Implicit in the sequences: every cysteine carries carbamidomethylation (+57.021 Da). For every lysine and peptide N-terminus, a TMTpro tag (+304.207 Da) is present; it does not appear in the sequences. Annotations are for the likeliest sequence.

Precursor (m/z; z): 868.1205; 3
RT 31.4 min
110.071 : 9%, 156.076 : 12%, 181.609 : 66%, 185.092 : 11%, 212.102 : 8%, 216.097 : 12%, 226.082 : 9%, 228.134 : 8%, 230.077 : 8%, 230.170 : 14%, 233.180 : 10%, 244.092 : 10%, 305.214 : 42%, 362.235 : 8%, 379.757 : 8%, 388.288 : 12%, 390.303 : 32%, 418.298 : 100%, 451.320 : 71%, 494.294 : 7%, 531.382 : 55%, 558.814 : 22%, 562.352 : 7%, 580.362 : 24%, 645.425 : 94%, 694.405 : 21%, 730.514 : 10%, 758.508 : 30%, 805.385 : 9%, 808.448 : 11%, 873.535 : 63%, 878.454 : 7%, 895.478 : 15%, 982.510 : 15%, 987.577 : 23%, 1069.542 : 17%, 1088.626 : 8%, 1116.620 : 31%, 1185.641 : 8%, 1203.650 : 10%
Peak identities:
mz,ion
451.320,y1 +K
580.362,y2 +E
694.405,y3 +N
808.448,y4 +N
895.478,y5 +S
982.510,y6 +S
1069.542,y7 +S
418.298,b1 +I
531.382,b2 +I
645.425,b3 +N
758.508,b4 +L
873.535,b5 +D
987.577,b6 +N
1116.620,b7 +E
1203.650,b8 +S
562.352,y2-H2O
878.454,y5-NH3
1185.641,b8-H2O
390.303,a1
730.514,a4
1088.626,a7
216.097,int(SQ)
226.082,int(NE-H2O)
228.134,int(IN)
230.077,int(DN)
244.092,int(NE)
305.214,whole tag
Shortlist: {"IINLDNESQTTSSSNNEK": 0.99}
Modified residues: only the fixed ones; Chemical formula: C95[13C]14H182N26[15N]4O42; Intensity explained: 79%; Backbone bonds with an ion: 15 of 17; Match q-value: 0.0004; Protein match: WD repeat-containing protein 48 (WDR48, Q8TAF3); Observed mass: 2601.340 Da; Residues whose order the peaks leave open: Q9-T11

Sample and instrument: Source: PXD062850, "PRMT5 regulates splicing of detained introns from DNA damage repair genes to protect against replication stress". The sample was taken from Homo sapiens. Conditions of this sample: material: Merkel cell carcinoma cells. Digestion enzyme: trypsin. The mass spectrometer used was Orbitrap Eclipse, with HCD as the fragmentation method.